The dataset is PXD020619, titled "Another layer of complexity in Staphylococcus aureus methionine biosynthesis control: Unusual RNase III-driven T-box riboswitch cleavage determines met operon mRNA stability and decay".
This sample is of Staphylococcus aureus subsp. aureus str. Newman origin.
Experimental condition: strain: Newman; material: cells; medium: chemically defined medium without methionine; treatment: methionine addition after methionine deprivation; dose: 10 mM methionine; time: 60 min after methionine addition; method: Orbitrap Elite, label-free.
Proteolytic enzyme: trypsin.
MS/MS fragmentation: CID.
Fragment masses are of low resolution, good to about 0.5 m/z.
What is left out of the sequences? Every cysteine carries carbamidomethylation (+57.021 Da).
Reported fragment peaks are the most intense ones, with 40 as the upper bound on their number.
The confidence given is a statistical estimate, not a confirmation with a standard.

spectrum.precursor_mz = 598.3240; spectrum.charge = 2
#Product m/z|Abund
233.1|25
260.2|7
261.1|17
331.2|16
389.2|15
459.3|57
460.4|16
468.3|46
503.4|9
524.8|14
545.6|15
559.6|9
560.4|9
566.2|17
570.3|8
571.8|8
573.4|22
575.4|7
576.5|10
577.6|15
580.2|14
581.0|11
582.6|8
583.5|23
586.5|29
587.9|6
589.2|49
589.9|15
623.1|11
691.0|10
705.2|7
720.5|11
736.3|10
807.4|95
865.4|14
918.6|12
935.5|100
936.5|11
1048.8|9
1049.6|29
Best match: FLQSM[+15.9949]IEALK
Reliability: 0.99
Modified residues: oxidation on M5
Chemical formula: C54H90N12O16S
Calculated monoisotopic mass: 1194.6318 Da
Precursor error: +1.3 ppm
Share of listed intensity explained: 68%
Cleavages seen: 9 of 9
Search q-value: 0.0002
Species: Staphylococcus aureus
Residues whose order the peaks leave open: none
Matched peaks: 233.1 a(2); 260.2 y(2); 261.1 b(2); 331.2 y(3); 389.2 b(3); 459.3 b(4)-17 or y(8)-18(2+); 468.3 y(8)(2+); 524.8 y(9)(2+); 573.4 y(5); 589.2 precursor-18(2+); 720.5 y(6); 736.3 b(6); 807.4 y(7); 865.4 b(7); 918.6 y(8)-17 or b(8)-18; 935.5 y(8); 936.5 b(8); 1049.6 b(9)